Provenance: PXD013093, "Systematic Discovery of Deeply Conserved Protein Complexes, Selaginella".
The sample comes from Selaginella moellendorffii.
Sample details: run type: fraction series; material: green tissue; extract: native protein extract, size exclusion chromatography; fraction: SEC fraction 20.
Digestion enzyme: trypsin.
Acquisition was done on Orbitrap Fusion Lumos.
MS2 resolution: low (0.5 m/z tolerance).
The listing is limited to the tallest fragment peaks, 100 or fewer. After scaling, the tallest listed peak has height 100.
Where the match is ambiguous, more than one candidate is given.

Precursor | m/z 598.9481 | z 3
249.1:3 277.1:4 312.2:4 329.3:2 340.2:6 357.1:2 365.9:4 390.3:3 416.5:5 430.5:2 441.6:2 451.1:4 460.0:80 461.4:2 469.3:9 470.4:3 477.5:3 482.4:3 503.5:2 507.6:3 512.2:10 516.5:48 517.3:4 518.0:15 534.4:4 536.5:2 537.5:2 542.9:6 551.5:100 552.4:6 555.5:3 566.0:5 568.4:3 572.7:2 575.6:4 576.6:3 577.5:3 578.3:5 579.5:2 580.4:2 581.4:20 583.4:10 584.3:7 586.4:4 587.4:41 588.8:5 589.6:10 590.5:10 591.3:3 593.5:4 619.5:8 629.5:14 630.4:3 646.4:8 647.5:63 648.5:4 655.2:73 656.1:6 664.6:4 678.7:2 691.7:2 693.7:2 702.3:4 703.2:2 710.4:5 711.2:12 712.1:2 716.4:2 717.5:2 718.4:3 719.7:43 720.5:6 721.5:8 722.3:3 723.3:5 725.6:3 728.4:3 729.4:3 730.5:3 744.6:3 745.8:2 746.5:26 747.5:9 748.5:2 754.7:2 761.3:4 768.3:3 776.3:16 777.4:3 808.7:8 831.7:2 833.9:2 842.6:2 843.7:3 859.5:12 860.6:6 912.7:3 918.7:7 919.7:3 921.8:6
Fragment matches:
- y3, 329.3
- y8++, 460.0
- b4-H2O, 469.3
- b4-H2O M+1, 470.4
- y9++, 516.5
- y13+++, 518.0
- y11++, 655.2
- y12++, 719.7
- y13++, 776.3
Peptide call: EDLENYISTHYTGPR - 99%
PTMs: none
Formula: C78H115N21O28
Precursor mass error: +0.2 ppm
Matched intensity: 32%
Bond coverage: 6 of 14
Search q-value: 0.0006
Neutral mass: 1793.822 Da
Residues the ladder does not order: E1-D2, N5-Y6, S8-T12, G13-R15